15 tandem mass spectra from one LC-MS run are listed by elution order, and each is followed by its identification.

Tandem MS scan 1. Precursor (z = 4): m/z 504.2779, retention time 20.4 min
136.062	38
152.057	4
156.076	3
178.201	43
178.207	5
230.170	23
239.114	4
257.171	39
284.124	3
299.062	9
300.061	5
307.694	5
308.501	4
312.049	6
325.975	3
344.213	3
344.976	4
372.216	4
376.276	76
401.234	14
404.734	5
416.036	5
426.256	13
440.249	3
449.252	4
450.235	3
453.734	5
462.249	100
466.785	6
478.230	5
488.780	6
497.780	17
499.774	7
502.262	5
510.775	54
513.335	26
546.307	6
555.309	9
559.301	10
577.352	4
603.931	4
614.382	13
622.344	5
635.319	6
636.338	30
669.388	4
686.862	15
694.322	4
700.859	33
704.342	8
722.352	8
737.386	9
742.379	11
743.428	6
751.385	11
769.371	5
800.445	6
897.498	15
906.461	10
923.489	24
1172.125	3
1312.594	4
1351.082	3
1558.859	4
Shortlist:
- [TMT6plex]-GGGPGPRDPPPGETHK[TMT6plex] - 99%
Calculated monoisotopic mass: 2013.0798 Da
Mass error: +1.4 ppm
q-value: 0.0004
Residues whose order the peaks leave open: G1-G2, P4-G5, P6-R7
Annotation: 230.170 = whole tag, 239.114 = internal TH, 257.171 = y2^2, 284.124 = internal PGE, 307.694 = y3^2, 344.213 = b2, 372.216 = y4^2, 376.276 = y1, 401.234 = b3, 404.734 = b7^2, 440.249 = y6-H2O^2, 449.252 = y6^2, 453.734 = b8-NH3^2, 462.249 = b8^2, 478.230 = internal PPPGE, 497.780 = y7^2, 499.774 = p-H2O^4, 502.262 = b9-NH3^2, 510.775 = b9^2, 513.335 = y2, 546.307 = y8^2, 555.309 = b5, 559.301 = b10^2, 614.382 = y3, 636.338 = b12^2, 700.859 = b13^2, 742.379 = b14-H2O^2, 743.428 = y4, 751.385 = b14^2, 800.445 = y5, 897.498 = y6, 906.461 = b8-NH3, 923.489 = b8

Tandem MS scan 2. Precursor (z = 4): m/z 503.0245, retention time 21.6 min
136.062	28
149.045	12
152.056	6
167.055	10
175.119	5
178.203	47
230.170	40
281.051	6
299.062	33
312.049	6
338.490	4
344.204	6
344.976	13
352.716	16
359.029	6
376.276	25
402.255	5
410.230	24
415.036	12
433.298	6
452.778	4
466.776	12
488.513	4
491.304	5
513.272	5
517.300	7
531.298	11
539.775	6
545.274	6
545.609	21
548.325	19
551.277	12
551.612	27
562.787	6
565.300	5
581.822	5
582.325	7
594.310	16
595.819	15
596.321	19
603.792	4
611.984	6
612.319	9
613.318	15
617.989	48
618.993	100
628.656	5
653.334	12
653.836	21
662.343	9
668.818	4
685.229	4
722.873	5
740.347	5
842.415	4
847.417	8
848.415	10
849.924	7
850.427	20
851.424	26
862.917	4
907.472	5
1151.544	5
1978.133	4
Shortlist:
- [TMT6plex]-SK[TMT6plex]EEEEDRGDK[TMT6plex] - 99%
Calculated monoisotopic mass: 2008.0681 Da
Mass error: +0.4 ppm
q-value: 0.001
Residues whose order the peaks leave open: S1-E3
Annotation: 230.170 = whole tag, 344.204 = y4-NH3^2, 352.716 = y4^2, 376.276 = y1, 402.255 = b3^2, 410.230 = y5^2, 466.776 = b4^2, 491.304 = y2, 531.298 = b5^2, 545.274 = b10^3, 548.325 = y3, 595.819 = b6^2, 596.321 = b6^2+i, 603.792 = y8^2, 653.334 = b7^2, 722.873 = b8-NH3^2

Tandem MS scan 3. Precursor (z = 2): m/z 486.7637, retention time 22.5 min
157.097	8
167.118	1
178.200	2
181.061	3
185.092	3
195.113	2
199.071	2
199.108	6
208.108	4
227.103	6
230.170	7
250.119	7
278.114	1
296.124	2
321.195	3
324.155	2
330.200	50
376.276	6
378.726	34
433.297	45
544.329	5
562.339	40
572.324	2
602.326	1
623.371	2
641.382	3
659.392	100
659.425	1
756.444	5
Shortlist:
- [Acetyl]-SSPPEGK[TMT6plex] - 99%
Calculated monoisotopic mass: 971.5127 Da
Mass error: +0.2 ppm
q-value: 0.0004
Residues whose order the peaks leave open: S1-S2
Annotation: 157.097 = internal SP-CO, 167.118 = internal PP-CO, 185.092 = internal SP, 195.113 = internal PP, 199.071 = b2-H2O, 199.108 = internal PE-CO, 227.103 = internal PE, 230.170 = whole tag, 296.124 = b3-H2O, 321.195 = y4-H2O^2, 324.155 = internal PPE, 330.200 = y4^2, 376.276 = y1, 378.726 = y5^2, 433.297 = y2, 544.329 = y3-H2O, 562.339 = y3, 641.382 = y4-H2O, 659.392 = y4, 756.444 = y5

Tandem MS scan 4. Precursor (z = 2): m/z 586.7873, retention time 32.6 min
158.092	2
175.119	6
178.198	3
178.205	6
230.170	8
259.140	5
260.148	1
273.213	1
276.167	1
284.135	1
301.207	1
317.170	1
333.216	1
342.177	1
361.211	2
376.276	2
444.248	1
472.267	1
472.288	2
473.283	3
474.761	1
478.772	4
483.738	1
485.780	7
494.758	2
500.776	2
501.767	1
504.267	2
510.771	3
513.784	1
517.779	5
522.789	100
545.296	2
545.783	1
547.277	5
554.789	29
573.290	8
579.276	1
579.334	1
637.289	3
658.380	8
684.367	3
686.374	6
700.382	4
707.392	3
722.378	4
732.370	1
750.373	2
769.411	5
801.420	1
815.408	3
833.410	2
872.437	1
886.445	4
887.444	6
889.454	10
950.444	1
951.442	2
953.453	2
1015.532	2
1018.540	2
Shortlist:
- [TMT6plex]-MM[Oxidation]EIM[Oxidation]TR - 85%
Calculated monoisotopic mass: 1171.5602 Da
Mass error: -0.2 ppm
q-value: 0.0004
Residues whose order the peaks leave open: M2-E3
Annotation: 158.092 = y1-NH3, 175.119 = y1, 230.170 = whole tag, 259.140 = y2-NH3, 276.167 = y2, 333.216 = a1, 361.211 = b1, 444.248 = b2-CH4SO, 472.288 = y4-CH4SO, 554.789 = p-CH4SO^2, 573.290 = b3-CH4SO, 637.289 = b3, 686.374 = b4-CH4SO, 722.378 = a4, 750.373 = b4, 833.410 = b5-CH4SO

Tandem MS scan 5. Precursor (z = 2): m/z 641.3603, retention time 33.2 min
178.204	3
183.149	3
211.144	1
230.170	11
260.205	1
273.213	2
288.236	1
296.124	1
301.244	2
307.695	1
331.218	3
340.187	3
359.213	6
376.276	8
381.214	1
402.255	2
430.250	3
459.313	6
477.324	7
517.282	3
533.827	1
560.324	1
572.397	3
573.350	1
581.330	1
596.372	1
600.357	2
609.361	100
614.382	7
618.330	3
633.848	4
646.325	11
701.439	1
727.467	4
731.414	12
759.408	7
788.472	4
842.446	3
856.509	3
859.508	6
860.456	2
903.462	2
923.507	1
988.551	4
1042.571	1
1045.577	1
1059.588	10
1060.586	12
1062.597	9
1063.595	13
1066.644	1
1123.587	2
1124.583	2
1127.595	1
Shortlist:
- [TMT6plex]-EASEIM[Oxidation]K[TMT6plex] - 90%
Calculated monoisotopic mass: 1280.7052 Da
Mass error: +0.7 ppm
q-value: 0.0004
Residues whose order the peaks leave open: none
Annotation: 230.170 = whole tag, 331.218 = a1, 359.213 = b1, 376.276 = y1, 402.255 = a2, 430.250 = b2, 459.313 = y2-CH4SO, 517.282 = b3, 572.397 = y3-CH4SO, 609.361 = p-CH4SO^2, 618.330 = a4, 646.325 = b4, 701.439 = y4-CH4SO, 731.414 = a5, 759.408 = b5, 788.472 = y5-CH4SO, 842.446 = b6-CH4SO, 859.508 = y6-CH4SO, 923.507 = y6

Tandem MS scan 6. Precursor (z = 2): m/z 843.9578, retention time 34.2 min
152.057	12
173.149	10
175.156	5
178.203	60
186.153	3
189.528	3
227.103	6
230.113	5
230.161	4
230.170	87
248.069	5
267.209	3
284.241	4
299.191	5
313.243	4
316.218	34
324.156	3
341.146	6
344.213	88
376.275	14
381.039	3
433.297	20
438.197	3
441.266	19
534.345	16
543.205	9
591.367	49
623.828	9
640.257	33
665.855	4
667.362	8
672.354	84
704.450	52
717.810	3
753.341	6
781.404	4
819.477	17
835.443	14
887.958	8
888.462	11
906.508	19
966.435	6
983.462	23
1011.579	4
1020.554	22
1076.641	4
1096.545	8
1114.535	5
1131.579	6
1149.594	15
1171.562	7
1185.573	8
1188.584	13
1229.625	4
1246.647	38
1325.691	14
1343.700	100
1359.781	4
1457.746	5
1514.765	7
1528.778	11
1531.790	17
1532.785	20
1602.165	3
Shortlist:
- [TMT6plex]-NPPENSDIGTGK[TMT6plex] - 99%
Calculated monoisotopic mass: 1685.8990 Da
Mass error: +1.2 ppm
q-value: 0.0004
Residues whose order the peaks leave open: none
Annotation: 227.103 = internal PE, 230.170 = whole tag, 316.218 = a1, 324.156 = internal PPE, 341.146 = internal PEN, 344.213 = b1, 376.275 = y1, 433.297 = y2, 438.197 = internal PPEN, 441.266 = b2, 534.345 = y3, 543.205 = internal PENSD, 591.367 = y4, 623.828 = y10^2, 640.257 = internal PPENSD, 667.362 = b4, 672.354 = y11^2, 704.450 = y5, 781.404 = b5, 819.477 = y6, 835.443 = p-NH3^2, 906.508 = y7, 966.435 = b7-NH3, 983.462 = b7, 1020.554 = y8, 1096.545 = b8, 1131.579 = y9-H2O, 1149.594 = y9, 1229.625 = y10-NH3, 1246.647 = y10, 1325.691 = y11-H2O, 1343.700 = y11

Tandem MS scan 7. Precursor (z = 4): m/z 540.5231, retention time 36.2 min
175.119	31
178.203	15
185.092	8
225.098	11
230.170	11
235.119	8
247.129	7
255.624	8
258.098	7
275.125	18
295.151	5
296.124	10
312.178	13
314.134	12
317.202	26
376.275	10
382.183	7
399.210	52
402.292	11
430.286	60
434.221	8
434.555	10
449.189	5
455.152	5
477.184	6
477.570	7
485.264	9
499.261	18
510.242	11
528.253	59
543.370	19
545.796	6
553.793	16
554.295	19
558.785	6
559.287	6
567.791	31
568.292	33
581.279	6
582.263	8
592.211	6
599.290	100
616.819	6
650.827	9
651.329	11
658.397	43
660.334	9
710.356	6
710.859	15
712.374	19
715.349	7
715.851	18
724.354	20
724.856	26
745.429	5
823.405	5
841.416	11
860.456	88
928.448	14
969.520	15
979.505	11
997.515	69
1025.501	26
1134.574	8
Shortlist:
- [TMT6plex]-SLLDSDHHPSEIAESHR - 99%
Calculated monoisotopic mass: 2158.0606 Da
Mass error: +1.2 ppm
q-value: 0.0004
Residues whose order the peaks leave open: none
Annotation: 175.119 = y1, 185.092 = internal PS, 225.098 = internal SH, 230.170 = whole tag, 235.119 = internal HP, 247.129 = internal HH-CO, 255.624 = y4-H2O^2, 275.125 = internal HH, 295.151 = y2-NH3, 296.124 = internal PSE-H2O, 312.178 = y2, 314.134 = internal PSE, 317.202 = b1, 382.183 = y3-NH3, 399.210 = y3, 402.292 = a2, 430.286 = b2, 455.152 = internal DSDH, 477.184 = internal SDHH, 499.261 = b7^2, 510.242 = y4-H2O, 528.253 = y4, 543.370 = b3, 558.785 = b8-H2O^2, 559.287 = b8-H2O^2+i, 567.791 = b8^2, 568.292 = b8^2+i, 581.279 = y5-H2O, 582.263 = y5-NH3, 599.290 = y5, 650.827 = b10-H2O^2, 651.329 = b10-H2O^2+i, 658.397 = b4, 712.374 = y6, 715.349 = b11-H2O^2, 724.354 = b11^2, 724.856 = b11^2+i, 745.429 = b5, 823.405 = y7-H2O, 841.416 = y7, 860.456 = b6, 928.448 = y8, 969.520 = a7, 979.505 = b7-H2O, 997.515 = b7, 1025.501 = y9, 1134.574 = b8

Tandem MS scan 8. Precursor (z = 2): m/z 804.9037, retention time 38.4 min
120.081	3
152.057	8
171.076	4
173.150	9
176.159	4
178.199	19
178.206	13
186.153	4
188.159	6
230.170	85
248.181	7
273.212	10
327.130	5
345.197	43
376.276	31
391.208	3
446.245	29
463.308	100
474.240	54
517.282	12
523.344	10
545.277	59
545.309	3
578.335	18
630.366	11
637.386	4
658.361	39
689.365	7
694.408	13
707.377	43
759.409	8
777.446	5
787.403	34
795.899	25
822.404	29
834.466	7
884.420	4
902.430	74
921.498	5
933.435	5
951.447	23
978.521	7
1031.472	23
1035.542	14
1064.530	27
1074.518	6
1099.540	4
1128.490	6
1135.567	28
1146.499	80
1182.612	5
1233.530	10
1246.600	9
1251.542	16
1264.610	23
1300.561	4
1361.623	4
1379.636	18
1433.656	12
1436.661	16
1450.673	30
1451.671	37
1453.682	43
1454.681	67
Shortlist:
- [TMT6plex]-DEALEDEDSK[TMT6plex] - 99%
Calculated monoisotopic mass: 1607.7932 Da
Mass error: -0.2 ppm
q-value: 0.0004
Residues whose order the peaks leave open: none
Annotation: 230.170 = whole tag, 345.197 = b1, 376.276 = y1, 446.245 = a2, 463.308 = y2, 474.240 = b2, 517.282 = a3, 545.277 = b3, 578.335 = y3, 630.366 = a4, 658.361 = b4, 689.365 = y4-H2O, 707.377 = y4, 759.409 = a5, 787.403 = b5, 795.899 = p-H2O^2, 822.404 = y5, 884.420 = b6-H2O, 902.430 = b6, 933.435 = y6-H2O, 951.447 = y6, 1031.472 = b7, 1064.530 = y7, 1128.490 = b8-H2O, 1135.567 = y8, 1146.499 = b8, 1233.530 = b9, 1246.600 = y9-H2O, 1264.610 = y9

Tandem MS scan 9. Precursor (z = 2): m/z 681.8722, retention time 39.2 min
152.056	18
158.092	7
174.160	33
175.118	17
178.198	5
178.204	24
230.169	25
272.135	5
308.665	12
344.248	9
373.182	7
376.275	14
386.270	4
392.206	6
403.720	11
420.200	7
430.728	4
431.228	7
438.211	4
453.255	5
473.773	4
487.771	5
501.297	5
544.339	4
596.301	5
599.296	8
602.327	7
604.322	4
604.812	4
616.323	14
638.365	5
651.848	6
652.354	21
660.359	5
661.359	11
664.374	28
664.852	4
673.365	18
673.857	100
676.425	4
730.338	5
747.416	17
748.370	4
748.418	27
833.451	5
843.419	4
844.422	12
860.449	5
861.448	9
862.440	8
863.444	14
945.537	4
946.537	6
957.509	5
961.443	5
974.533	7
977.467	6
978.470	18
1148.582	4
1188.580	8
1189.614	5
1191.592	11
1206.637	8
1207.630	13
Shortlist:
- [TMT6plex]-RDDMLITGGR - 99%
Calculated monoisotopic mass: 1361.7288 Da
Mass error: +0.8 ppm
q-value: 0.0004
Residues whose order the peaks leave open: M4-L5, I6-G9
Annotation: 158.092 = y1-NH3, 175.118 = y1, 230.169 = whole tag, 272.135 = y3-NH3, 373.182 = y4-NH3, 386.270 = b1, 430.728 = b5^2, 501.297 = b2, 599.296 = b3-NH3, 616.323 = b3, 730.338 = b4-NH3, 747.416 = y7, 843.419 = b5-NH3, 860.449 = b5, 862.440 = y8, 977.467 = y9

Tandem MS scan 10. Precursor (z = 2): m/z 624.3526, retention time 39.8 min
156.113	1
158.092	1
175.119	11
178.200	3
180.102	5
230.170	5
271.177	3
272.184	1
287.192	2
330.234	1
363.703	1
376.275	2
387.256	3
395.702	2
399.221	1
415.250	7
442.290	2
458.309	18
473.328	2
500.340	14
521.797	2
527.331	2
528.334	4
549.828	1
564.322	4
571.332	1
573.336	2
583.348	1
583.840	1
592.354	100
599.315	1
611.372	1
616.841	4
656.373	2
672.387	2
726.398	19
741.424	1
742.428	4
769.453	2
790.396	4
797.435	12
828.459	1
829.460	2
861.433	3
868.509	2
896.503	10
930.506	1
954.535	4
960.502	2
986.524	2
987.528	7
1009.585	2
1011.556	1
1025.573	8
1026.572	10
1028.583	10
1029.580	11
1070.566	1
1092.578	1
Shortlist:
- [TMT6plex]-GQIM[Oxidation]DAVIR - 99%
Calculated monoisotopic mass: 1246.6906 Da
Mass error: -0.0 ppm
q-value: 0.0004
Residues whose order the peaks leave open: none
Annotation: 158.092 = y1-NH3, 175.119 = y1, 230.170 = whole tag, 271.177 = y2-NH3, 287.192 = b1, 387.256 = a2, 399.221 = internal DAVI, 415.250 = b2, 458.309 = y4, 500.340 = a3, 528.334 = b3, 573.336 = y5, 592.354 = p-CH4SO^2, 611.372 = b4-CH4SO, 656.373 = y6-CH4SO, 726.398 = b5-CH4SO, 769.453 = y7-CH4SO, 790.396 = b5, 797.435 = b6-CH4SO, 861.433 = b6, 896.503 = b7-CH4SO, 960.502 = b7, 1009.585 = b8-CH4SO

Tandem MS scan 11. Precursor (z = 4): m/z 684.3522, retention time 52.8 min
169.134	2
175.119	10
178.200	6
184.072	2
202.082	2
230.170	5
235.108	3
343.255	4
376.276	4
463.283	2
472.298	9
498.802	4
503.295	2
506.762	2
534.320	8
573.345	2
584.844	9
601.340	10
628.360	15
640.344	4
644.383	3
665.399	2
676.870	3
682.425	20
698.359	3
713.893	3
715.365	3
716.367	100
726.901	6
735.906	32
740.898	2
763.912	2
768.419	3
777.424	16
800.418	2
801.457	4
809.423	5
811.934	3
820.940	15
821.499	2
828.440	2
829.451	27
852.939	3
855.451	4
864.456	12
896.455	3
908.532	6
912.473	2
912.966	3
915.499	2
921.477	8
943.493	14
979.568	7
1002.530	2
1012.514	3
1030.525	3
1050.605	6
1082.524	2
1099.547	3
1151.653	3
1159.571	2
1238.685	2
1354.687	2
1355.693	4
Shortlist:
- [TMT6plex]-LEEDINSSM[Oxidation]TNSTAASRPPVTLR - 99%
Calculated monoisotopic mass: 2733.3806 Da
Mass error: -0.3 ppm
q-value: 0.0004
Residues whose order the peaks leave open: T10-N11, S16-R17, P18-L22
Annotation: 175.119 = y1, 184.072 = internal NS-H2O, 202.082 = internal NS, 230.170 = whole tag, 343.255 = b1, 463.283 = y8^2, 472.298 = b2, 498.802 = y9^2, 534.320 = y10^2, 573.345 = a3, 584.844 = y11^2, 601.340 = b3, 628.360 = y12^2, 665.399 = y6-NH3, 676.870 = y13-NH3^2, 682.425 = y6, 698.359 = b4-H2O, 716.367 = b4, 726.901 = y14-H2O^2, 735.906 = y14^2, 777.424 = y15-CH4SO^2, 800.418 = y15-H2O^2, 801.457 = a5, 809.423 = y15^2, 820.940 = y16-CH4SO^2, 821.499 = y7-NH3, 829.451 = b5, 852.939 = y16^2, 864.456 = y17-CH4SO^2, 896.455 = y17^2, 908.532 = y8-NH3, 915.499 = a6, 943.493 = b6, 979.568 = y9-NH3, 1002.530 = a7, 1012.514 = b7-H2O, 1030.525 = b7, 1050.605 = y10-NH3, 1099.547 = b8-H2O, 1151.653 = y11-NH3, 1238.685 = y12-NH3

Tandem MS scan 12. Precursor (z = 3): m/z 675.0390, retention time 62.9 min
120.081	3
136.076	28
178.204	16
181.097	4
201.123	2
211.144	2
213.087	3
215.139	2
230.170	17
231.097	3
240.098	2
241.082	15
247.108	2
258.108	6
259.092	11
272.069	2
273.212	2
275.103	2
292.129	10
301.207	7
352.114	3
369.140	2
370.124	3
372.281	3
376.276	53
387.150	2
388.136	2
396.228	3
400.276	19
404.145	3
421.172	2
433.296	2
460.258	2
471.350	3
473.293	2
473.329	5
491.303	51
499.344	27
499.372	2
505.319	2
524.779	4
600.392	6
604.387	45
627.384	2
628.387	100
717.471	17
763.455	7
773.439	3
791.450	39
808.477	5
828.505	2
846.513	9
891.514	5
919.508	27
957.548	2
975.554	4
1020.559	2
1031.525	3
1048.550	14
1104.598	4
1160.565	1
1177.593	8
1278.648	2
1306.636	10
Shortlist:
- [TMT6plex]-AVVEYQEEELLDK[TMT6plex] - 99%
Calculated monoisotopic mass: 2022.0927 Da
Mass error: +1.2 ppm
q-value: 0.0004
Residues whose order the peaks leave open: none
Annotation: 136.076 = immonium Y, 230.170 = whole tag, 231.097 = internal EE-CO, 240.098 = internal QE-H2O, 241.082 = internal EE-H2O, 258.108 = internal QE, 259.092 = internal EE, 273.212 = a1, 292.129 = internal YQ, 301.207 = b1, 369.140 = internal QEE-H2O, 370.124 = internal EEE-H2O, 372.281 = a2, 376.276 = y1, 387.150 = internal QEE, 388.136 = internal EEE, 400.276 = b2, 421.172 = internal EYQ, 471.350 = a3, 473.293 = y2-H2O, 491.303 = y2, 499.344 = b3, 600.392 = a4, 604.387 = y3, 628.387 = b4, 717.471 = y4, 763.455 = a5, 773.439 = b5-H2O, 791.450 = b5, 828.505 = y5-H2O, 846.513 = y5, 891.514 = a6, 919.508 = b6, 957.548 = y6-H2O, 975.554 = y6, 1020.559 = a7, 1031.525 = b7-NH3, 1048.550 = b7, 1104.598 = y7, 1160.565 = b8-NH3, 1177.593 = b8, 1278.648 = a9, 1306.636 = b9

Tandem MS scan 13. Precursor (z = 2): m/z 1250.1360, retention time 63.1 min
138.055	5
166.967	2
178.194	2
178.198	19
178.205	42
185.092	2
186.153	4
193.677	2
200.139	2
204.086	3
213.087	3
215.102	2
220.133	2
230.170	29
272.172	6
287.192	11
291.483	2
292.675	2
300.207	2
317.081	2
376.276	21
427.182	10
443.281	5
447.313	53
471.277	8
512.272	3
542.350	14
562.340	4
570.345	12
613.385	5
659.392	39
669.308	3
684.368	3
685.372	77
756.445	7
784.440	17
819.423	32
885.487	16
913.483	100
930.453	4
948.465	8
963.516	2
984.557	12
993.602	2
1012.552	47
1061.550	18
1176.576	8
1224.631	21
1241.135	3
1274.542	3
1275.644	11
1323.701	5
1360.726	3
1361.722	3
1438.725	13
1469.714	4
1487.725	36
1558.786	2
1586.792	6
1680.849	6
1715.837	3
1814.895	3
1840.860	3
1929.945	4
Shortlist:
- [TMT6plex]-GPSVDVEVPDVDLEC[Carbamidomethyl]PDAK[TMT6plex] - 99%
Calculated monoisotopic mass: 2498.2616 Da
Mass error: -1.7 ppm
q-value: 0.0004
Residues whose order the peaks leave open: P2-S3, P9-D10
Annotation: 185.092 = internal PS, 213.087 = internal PD, 215.102 = internal VD, 230.170 = whole tag, 287.192 = b1, 376.276 = y1, 427.182 = internal PDVD, 443.281 = a3, 447.313 = y2, 471.277 = b3, 542.350 = a4, 562.340 = y3, 570.345 = b4, 659.392 = y4, 669.308 = internal PDVDLE, 685.372 = b5, 756.445 = a6, 784.440 = b6, 819.423 = y5, 885.487 = a7, 913.483 = b7, 930.453 = y6-H2O, 948.465 = y6, 984.557 = a8, 1012.552 = b8, 1061.550 = y7, 1176.576 = y8, 1224.631 = b10, 1241.135 = p-H2O^2, 1275.644 = y9, 1323.701 = b11, 1438.725 = b12, 1469.714 = y11-H2O, 1487.725 = y11, 1586.792 = y12, 1680.849 = b14, 1715.837 = y13, 1814.895 = y14, 1929.945 = y15

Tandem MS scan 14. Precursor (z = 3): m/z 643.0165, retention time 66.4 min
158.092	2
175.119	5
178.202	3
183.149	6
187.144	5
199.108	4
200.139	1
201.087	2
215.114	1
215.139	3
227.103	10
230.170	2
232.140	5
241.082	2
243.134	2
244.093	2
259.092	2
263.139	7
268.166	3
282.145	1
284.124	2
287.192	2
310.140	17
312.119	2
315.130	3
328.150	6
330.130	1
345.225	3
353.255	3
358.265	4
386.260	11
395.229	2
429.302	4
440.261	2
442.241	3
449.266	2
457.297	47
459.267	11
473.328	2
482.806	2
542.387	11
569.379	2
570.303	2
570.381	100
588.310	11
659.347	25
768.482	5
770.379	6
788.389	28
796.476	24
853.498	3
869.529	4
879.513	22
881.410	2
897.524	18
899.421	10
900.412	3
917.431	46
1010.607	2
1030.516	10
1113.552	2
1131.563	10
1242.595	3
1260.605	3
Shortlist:
- [TMT6plex]-GVALPETIEEAENLGR - 99%
Calculated monoisotopic mass: 1926.0261 Da
Mass error: +0.8 ppm
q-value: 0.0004
Residues whose order the peaks leave open: none
Annotation: 158.092 = y1-NH3, 175.119 = y1, 187.144 = internal TI-CO, 199.108 = internal PE-CO, 201.087 = internal EA, 215.114 = y2-NH3, 215.139 = internal TI, 227.103 = internal PE, 230.170 = whole tag, 232.140 = y2, 241.082 = internal EE-H2O, 243.134 = internal IE, 244.093 = internal EN, 259.092 = internal EE, 287.192 = b1, 310.140 = internal PET-H2O, 312.119 = internal EEA-H2O, 315.130 = internal AEN, 328.150 = internal PET, 330.130 = internal EEA, 345.225 = y3, 358.265 = a2, 386.260 = b2, 429.302 = a3, 442.241 = y4-NH3, 457.297 = b3, 459.267 = y4, 542.387 = a4, 570.303 = y5-H2O, 570.381 = b4, 588.310 = y5, 659.347 = y6, 768.482 = a6, 770.379 = y7-H2O, 788.389 = y7, 796.476 = b6, 869.529 = a7, 879.513 = b7-H2O, 897.524 = b7, 899.421 = y8-H2O, 900.412 = y8-NH3, 917.431 = y8, 1010.607 = b8, 1030.516 = y9, 1113.552 = y10-H2O, 1131.563 = y10, 1242.595 = y11-H2O, 1260.605 = y11

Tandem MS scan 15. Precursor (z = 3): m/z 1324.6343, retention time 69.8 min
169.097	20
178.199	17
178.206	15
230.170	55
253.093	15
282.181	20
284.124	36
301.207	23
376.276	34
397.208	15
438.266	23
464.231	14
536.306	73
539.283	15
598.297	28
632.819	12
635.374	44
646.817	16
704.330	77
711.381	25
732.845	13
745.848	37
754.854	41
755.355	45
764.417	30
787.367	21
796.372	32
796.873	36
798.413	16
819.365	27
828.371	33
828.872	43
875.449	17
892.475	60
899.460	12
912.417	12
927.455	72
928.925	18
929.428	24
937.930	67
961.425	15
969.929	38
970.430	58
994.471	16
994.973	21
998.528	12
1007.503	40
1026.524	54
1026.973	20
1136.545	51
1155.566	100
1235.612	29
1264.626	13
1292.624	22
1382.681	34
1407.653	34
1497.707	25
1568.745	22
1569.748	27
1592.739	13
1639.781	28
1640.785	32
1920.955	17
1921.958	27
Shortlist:
- [TMT6plex]-AHC[Carbamidomethyl]LSEVEHDTM[Oxidation]PADLPAIAADFVEDQEVC[Carbamidomethyl]K[TMT6plex] - 99%
Calculated monoisotopic mass: 3970.8793 Da
Mass error: +0.4 ppm
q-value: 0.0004
Residues whose order the peaks leave open: P13-A14, P17-I19
Annotation: 169.097 = internal PA, 230.170 = whole tag, 253.093 = internal HD, 282.181 = internal LPA, 284.124 = internal PAD, 301.207 = b1, 376.276 = y1, 397.208 = internal PADL, 438.266 = b2, 464.231 = b6^2, 536.306 = y2, 539.283 = internal PAIAAD, 598.297 = b3, 635.374 = y3, 646.817 = b9^2, 704.330 = b10^2, 711.381 = b4, 745.848 = b11-H2O^2, 754.854 = b11^2, 755.355 = b11^2+i, 764.417 = y4, 798.413 = b5, 819.365 = b12-H2O^2, 828.371 = b12^2, 828.872 = b12^2+i, 875.449 = y5-NH3, 892.475 = y5, 899.460 = a6, 912.417 = b14^2, 927.455 = b6, 969.929 = b15^2, 970.430 = b15^2+i, 998.528 = a7, 1007.503 = y6, 1026.524 = b7, 1136.545 = y7, 1155.566 = b8, 1235.612 = y8, 1264.626 = a9, 1292.624 = b9, 1382.681 = y9, 1407.653 = b10, 1497.707 = y10, 1568.745 = y11, 1569.748 = y11+i, 1639.781 = y12, 1640.785 = y12+i, 1920.955 = y15, 1921.958 = y15+i

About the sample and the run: Organism: Mus musculus. Conditions of this sample: run type: fraction series; material: liver; genotype: Hlcs floxed; time: 24 h fasted; tmt mix: eGFP-injected control and iCre-injected Hlcs liver knockout; fraction: 19. Peptides were generated by digestion with trypsin. The peptide ions were fragmented by HCD; the mass spectrometer was Orbitrap Fusion Lumos.